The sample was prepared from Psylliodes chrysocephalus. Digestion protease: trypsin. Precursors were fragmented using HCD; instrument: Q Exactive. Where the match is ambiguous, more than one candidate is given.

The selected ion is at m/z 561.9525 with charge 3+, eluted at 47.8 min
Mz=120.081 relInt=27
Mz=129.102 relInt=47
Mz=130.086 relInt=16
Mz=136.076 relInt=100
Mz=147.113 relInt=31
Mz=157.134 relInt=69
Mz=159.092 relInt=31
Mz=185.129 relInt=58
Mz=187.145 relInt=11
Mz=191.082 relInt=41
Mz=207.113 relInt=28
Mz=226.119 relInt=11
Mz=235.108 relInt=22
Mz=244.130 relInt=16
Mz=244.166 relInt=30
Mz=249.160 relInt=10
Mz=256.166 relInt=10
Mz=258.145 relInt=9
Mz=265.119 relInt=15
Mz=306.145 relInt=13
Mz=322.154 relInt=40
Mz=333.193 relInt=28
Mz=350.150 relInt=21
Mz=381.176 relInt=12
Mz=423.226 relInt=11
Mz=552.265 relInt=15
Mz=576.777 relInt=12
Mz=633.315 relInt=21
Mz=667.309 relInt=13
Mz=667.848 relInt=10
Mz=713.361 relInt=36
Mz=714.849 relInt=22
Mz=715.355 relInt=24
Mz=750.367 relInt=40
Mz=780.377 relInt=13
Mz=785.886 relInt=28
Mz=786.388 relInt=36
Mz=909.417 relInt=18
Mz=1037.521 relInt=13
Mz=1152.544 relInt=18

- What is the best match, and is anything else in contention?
  LAAYLDKEIDEFEK (99%)

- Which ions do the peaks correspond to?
  immonium F at 120.081; y1-18 at 129.102; y1-17 at 130.086; immonium Y at 136.076; y1 at 147.113; a2 at 157.134; b2 at 185.129; internal AY-28 at 207.113; internal AY at 235.108; internal DK at 244.130; b3 at 256.166; y2-18 at 258.145; internal AAY at 306.145; y3 at 423.226; y4 at 552.265; y9^2 at 576.777; y10^2 at 633.315; y11^2 at 714.849; y11^2+i at 715.355; y12^2 at 750.367; y6 at 780.377; y13^2 at 785.886; y13^2+i at 786.388; y7 at 909.417; y8 at 1037.521; y9 at 1152.544

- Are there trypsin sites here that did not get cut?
  1, on the C-terminal side of K7.

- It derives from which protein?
  ATP synthase subunit b (PSYICH_LOCUS5346, A0A9P0CQM4), residues 122 to 135.

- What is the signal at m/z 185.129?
  The peak at m/z 185.129 belongs to b2, i.e. the first 2 residues (LA), charge 1+.

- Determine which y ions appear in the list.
  y1, y3, y4, y6, y7, y8, y9, y10, y11, y12 and y13.